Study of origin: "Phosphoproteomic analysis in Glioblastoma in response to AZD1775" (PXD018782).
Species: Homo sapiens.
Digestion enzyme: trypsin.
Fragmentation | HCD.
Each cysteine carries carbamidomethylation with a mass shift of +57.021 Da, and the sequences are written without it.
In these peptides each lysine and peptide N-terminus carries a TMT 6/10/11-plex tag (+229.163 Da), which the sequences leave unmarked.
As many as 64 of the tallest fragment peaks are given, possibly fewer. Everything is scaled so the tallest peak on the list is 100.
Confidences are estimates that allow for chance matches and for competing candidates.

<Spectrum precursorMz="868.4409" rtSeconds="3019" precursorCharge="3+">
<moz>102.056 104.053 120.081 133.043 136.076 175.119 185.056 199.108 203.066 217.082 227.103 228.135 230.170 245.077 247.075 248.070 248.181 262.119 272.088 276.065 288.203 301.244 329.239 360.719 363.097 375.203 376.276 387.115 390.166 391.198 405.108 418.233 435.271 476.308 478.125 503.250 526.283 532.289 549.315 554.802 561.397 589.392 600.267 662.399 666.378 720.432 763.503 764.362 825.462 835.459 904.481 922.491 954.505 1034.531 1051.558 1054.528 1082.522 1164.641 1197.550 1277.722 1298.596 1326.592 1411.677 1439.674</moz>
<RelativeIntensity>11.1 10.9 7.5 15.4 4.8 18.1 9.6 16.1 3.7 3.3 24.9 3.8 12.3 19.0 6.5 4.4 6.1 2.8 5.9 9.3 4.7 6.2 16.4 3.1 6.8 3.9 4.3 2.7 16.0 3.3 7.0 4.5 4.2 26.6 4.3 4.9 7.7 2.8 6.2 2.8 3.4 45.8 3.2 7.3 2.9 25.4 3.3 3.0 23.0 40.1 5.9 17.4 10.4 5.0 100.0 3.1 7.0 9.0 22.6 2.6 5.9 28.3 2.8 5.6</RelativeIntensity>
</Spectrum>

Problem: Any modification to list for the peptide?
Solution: No, nothing to report.

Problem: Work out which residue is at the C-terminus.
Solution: Arginine, R.

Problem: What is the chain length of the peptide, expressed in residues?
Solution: Residues: 19.

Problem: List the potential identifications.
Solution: VFIMDSCDELIPEYLNFIR
Conf.: 0.99

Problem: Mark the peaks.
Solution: 175.119 -> y_1 +R | 288.203 -> y_2 +I | 435.271 -> y_3 +F | 549.315 -> y_4 +N | 662.399 -> y_5 +L | 825.462 -> y_6 +Y | 954.505 -> y_7 +E | 1051.558 -> y_8 +P | 526.283 -> y_8²⁺ | 1164.641 -> y_9 +I | 1277.722 -> y_10 +L | 329.239 -> b_1 +V | 476.308 -> b_2 +F | 589.392 -> b_3 +I | 720.432 -> b_4 +M | 835.459 -> b_5 +D | 922.491 -> b_6 +S | 1082.522 -> b_7 +C | 1197.550 -> b_8 +D | 1326.592 -> b_9 +E | 1439.674 -> b_10 +L | 532.289 -> y_4-NH3 | 1034.531 -> y_8-NH3 | 904.481 -> b_6-H2O | 301.244 -> a_1 | 561.397 -> a_3 | 1054.528 -> a_7 | 1298.596 -> a_9 | 1411.677 -> a_10 | 185.056 -> int DS-H2O | 199.108 -> int PE-CO | 203.066 -> int DS | 217.082 -> int DE-CO | 227.103 -> int PE | 228.135 -> int LN | 245.077 -> int DE | 247.075 -> int MD | 248.070 -> int SC | 262.119 -> int NF | 276.065 -> int CD | 363.097 -> int DSC | 375.203 -> int LNF | 390.166 -> int PEY | 391.198 -> int YLN | 405.108 -> int CDE | 478.125 -> int DSCD | 503.250 -> int IPEY | 764.362 -> int PEYLNF | 102.056 -> imm(E) | 104.053 -> imm(M) | 120.081 -> imm(F) | 133.043 -> imm(C(cam)) | 136.076 -> imm(Y) | 230.170 -> whole tag

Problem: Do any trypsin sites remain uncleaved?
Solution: None.